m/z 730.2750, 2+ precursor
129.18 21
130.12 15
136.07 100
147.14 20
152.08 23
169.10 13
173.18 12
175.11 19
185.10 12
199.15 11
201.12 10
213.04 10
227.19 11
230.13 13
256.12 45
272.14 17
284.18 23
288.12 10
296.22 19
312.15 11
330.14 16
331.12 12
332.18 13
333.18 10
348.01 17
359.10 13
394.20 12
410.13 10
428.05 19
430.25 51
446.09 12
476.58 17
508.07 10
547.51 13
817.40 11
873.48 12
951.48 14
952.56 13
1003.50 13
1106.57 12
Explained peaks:
  147.14 y1
  430.25 y3
  817.40 y6
  1003.50 y8
  1106.57 y9
  129.18 y1-H2O
  256.12 b3-H3PO4
  359.10 b4-H3PO4
  446.09 b5-H3PO4
Match: S[Phospho]ADCSVEEEPWK
Conf.: confident, 98%
Modified residues: phosphorylation on S1; Elemental formula: C58H87N14O26PS; Calculated monoisotopic mass: 1458.5374 Da; Error: -1.4 ppm; Matched intensity: 28%; Source protein: Excitatory amino acid transporter 2 (Slc1a2, P43006); Protein positions: 558-569; Taxon: Mus musculus; Measured neutral mass: 1458.535 Da; Order taken from the database: S1-D3, S5-V6, P10-W11

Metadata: The sample comes from Mus musculus. Acquisition was done on Orbitrap Fusion Lumos. Fragments were measured at unit resolution, so match them within 0.5 m/z.